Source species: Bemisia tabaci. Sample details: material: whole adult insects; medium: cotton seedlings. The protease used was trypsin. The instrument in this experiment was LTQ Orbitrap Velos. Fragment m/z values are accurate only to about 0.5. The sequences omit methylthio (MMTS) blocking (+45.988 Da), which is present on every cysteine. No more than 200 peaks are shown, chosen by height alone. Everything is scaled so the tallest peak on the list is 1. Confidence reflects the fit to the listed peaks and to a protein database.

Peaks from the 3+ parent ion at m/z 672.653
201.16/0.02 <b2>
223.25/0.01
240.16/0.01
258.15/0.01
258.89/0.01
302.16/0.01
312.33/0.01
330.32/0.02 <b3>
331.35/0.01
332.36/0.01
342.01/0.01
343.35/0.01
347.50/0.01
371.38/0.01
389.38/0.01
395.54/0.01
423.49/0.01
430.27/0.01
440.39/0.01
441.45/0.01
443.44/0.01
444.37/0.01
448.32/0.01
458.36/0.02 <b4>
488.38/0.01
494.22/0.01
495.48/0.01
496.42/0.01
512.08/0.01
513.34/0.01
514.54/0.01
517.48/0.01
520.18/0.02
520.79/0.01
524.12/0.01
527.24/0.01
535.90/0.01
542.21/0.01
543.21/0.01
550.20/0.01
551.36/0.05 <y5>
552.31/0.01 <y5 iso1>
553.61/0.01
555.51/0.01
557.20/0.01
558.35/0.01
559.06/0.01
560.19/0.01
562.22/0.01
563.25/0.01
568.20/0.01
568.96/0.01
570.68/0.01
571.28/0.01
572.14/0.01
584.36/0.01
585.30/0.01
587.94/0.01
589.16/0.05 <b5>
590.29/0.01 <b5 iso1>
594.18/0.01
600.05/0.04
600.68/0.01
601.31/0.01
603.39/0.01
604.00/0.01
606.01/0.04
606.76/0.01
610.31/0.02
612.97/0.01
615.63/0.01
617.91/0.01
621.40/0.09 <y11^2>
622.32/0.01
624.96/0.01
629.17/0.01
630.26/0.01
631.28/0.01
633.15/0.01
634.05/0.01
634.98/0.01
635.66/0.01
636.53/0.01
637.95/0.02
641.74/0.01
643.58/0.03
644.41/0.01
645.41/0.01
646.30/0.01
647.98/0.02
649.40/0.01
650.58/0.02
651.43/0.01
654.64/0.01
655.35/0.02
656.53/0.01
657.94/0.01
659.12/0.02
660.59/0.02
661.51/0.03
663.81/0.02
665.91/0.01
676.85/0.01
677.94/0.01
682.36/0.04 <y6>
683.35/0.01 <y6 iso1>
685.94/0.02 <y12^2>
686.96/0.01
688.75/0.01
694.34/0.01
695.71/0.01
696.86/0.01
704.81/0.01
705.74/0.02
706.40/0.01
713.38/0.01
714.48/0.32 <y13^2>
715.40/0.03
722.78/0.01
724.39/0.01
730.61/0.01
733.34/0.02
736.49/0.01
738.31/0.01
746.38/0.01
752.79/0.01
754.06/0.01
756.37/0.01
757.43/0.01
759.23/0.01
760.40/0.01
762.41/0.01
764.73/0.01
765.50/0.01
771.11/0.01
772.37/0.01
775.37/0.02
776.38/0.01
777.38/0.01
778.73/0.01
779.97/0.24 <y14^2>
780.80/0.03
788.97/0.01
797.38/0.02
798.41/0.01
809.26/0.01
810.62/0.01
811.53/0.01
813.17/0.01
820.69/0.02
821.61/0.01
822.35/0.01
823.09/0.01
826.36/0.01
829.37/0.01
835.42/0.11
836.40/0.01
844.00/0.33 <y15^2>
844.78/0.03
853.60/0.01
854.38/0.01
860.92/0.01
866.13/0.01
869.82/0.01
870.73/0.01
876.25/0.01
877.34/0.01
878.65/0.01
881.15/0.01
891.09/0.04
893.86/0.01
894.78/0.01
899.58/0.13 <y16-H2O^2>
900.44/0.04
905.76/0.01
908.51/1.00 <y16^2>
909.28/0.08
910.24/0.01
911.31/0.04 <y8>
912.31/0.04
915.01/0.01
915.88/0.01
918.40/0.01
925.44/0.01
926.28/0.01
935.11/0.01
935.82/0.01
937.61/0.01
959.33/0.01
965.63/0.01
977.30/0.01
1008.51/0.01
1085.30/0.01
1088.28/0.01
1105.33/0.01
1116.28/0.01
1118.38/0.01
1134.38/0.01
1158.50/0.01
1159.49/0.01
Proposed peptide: SLEQMGETTKNDMGAYIK
Confidence: very high
Mods: none | Elemental formula: C84H138N22O31S2 | Calculated mass: 2014.9340 Da | Matched intensity: 59% | Backbone bonds with an ion: 9 of 17 | Protein: SP14.73 (BEMITA_LOCUS4803, A0A7S5LK75) | Location: 33-50 | Observed mass: 2014.937 Da | Residues the ladder does not order: S1-L2, T8-K10, N11-D12, G14-K18